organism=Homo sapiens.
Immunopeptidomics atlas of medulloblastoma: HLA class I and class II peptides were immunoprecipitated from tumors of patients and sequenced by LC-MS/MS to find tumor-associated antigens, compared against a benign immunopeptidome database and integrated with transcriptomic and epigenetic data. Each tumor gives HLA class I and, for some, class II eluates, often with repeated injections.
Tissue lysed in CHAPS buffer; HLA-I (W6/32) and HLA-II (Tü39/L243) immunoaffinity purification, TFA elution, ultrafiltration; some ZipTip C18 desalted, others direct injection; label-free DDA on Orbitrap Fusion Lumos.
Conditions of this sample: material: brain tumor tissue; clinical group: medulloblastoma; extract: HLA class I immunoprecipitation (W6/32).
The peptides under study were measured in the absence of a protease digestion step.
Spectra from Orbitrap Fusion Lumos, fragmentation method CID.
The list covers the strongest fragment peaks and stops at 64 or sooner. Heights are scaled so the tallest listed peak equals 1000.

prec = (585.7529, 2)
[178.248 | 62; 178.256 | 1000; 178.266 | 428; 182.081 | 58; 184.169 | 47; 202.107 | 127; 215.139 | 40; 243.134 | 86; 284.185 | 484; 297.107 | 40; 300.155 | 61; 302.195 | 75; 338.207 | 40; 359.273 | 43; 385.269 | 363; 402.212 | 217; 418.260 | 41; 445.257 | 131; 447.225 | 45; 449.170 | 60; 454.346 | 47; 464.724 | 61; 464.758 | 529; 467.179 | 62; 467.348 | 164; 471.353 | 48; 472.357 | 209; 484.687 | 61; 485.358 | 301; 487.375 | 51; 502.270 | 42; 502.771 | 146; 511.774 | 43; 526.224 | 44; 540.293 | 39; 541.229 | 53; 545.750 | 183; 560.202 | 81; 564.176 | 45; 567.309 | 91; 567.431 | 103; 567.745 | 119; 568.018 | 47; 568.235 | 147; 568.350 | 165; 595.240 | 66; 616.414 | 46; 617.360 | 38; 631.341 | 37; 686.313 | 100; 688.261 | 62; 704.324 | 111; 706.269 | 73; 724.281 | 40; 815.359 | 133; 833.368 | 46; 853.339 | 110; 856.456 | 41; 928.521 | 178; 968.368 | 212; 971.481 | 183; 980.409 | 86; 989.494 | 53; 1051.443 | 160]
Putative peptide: ALDFEQEM[Oxidation]AT 99%
Mods: oxidation on M8; Molecular formula: C49H75N11O20S; Calculated mass: 1169.4911 Da; Precursor mass error: +0.2 ppm; Bonds covered: 7 of 9; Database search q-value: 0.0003
Matched peaks:
- 300.16: b3
- 447.23: b4
- 449.17: y4-H2O
- 467.18: y4
- 595.24: y5
- 686.31: b6-H2O
- 704.32: b6
- 706.27: y6-H2O
- 724.28: y6
- 815.36: b7-H2O
- 833.37: b7
- 853.34: y7-H2O
- 968.37: y8-H2O
- 980.41: b8
- 1051.44: b9